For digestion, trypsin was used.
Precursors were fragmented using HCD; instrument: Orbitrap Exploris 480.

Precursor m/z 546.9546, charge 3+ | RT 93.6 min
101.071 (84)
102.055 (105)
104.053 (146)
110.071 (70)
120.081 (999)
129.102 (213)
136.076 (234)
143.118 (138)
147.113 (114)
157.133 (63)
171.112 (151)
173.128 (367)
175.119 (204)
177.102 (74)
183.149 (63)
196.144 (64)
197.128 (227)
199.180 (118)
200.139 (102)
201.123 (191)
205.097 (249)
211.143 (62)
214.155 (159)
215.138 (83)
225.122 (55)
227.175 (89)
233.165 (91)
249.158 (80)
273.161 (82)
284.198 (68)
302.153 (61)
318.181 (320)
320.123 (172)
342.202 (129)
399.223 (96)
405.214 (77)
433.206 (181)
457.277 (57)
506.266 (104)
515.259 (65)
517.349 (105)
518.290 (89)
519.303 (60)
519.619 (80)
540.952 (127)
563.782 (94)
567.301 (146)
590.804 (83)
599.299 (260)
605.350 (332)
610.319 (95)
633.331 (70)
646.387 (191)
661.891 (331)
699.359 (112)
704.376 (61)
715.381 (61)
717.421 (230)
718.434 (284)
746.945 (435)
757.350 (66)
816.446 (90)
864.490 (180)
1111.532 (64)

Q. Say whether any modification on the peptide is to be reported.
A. Yes, it is modified: oxidation on M7.

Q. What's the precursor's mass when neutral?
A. Mass (neutral) 1637.842 Da, computed as (m/z − 1.00728) × 3.

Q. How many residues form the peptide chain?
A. The peptide has 14 residues.

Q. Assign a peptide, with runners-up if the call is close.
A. QLSIADM(ox)FAETIKR
Chance of being right: 99%

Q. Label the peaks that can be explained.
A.
101.071 → a1
102.055 → imm E
104.053 → imm M
120.081 → imm F
175.119 → y1
200.139 → y3-NH3++
214.155 → a2
225.122 → b2-NH3
506.266 → y8++
517.349 → y4
540.952 → prec-H2O+++
563.782 → y9++
567.301 → y10-CH4SO++
599.299 → y10++
610.319 → b6-H2O
646.387 → y5
699.359 → y12++
717.421 → y6
757.350 → b7-H2O
864.490 → y7

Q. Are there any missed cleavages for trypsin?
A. 1, C-terminal to K13.